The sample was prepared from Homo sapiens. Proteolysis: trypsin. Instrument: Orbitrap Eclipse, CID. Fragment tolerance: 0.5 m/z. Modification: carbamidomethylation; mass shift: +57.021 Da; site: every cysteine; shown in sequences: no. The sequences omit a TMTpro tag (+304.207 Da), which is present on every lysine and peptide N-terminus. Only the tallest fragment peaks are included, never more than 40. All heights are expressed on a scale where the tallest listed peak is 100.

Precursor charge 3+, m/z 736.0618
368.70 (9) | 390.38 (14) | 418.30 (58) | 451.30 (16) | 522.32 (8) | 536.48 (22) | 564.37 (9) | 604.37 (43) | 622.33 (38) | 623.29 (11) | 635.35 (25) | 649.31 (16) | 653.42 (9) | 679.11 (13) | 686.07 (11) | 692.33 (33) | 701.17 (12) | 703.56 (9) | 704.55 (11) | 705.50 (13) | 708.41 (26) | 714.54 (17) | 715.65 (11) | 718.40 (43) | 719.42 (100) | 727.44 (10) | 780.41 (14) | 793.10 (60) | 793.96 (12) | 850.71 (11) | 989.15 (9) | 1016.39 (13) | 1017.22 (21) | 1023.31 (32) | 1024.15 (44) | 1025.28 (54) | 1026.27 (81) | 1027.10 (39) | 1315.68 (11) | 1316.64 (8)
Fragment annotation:
y3 2+	368.70
y6 2+	536.48
b3-H2O	604.37
b3	622.33
b3 M+1	623.29
y9 2+	686.07
b4-H2O	705.50
y3-NH3	719.42
y11 2+	793.10
y12 2+	850.71
b13 2+	1016.39
Interpretation: AMDTLGIEYGDKER
Confidence: 90%
Runners-up: none found
Modified residues: only the fixed ones | Monoisotopic mass: 2205.1597 Da | Error: +1.8 ppm | Cleavages seen: 6 of 13 | Precursor neutral mass: 2205.164 Da | Residues whose order the peaks leave open: A1-M2, T4-L5, G6-E8, Y9-D11, K12-E13